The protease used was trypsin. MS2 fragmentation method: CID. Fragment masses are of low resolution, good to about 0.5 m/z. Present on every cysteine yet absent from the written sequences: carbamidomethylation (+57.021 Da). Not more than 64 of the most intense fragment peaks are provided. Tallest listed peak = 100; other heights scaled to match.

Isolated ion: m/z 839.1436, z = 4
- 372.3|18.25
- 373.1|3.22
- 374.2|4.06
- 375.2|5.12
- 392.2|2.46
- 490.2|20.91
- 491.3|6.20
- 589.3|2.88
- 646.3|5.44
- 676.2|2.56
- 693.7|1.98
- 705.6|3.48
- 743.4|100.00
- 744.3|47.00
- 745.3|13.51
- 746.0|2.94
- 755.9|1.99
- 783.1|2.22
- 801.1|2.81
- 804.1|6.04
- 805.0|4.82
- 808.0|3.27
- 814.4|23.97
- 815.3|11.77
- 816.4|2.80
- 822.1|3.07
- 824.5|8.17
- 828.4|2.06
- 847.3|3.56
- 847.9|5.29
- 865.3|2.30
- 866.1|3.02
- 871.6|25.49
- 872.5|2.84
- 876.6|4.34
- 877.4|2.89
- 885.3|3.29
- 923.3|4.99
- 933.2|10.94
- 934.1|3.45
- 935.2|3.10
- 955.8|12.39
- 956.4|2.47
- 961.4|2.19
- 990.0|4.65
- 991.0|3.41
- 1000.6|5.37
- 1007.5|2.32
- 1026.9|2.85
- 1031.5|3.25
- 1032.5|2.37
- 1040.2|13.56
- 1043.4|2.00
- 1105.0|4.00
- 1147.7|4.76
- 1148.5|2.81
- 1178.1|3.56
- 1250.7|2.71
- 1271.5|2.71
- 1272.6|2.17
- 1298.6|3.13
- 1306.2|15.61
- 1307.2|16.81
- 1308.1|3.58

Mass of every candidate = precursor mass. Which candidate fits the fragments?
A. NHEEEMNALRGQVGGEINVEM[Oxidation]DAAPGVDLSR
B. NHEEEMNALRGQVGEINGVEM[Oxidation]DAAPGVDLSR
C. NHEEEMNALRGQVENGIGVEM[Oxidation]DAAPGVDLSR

Answer: A (NHEEEMNALRGQVGGEINVEM[Oxidation]DAAPGVDLSR).

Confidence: 99%
Ions assigned: 372.3 y7++ | 375.2 y3 | 490.2 y4 | 491.3 y4 isotope | 589.3 y5 | 646.3 y6 | 743.4 y7 | 744.3 y7 isotope | 814.4 y8 | 815.3 y8 isotope | 824.5 y24+++ | 876.6 b16++ | 933.2 b17++ | 955.8 b27+++ | 990.0 b18++ | 1000.6 y10 | 1147.7 y11 | 1148.5 y11 isotope | 1306.2 b24++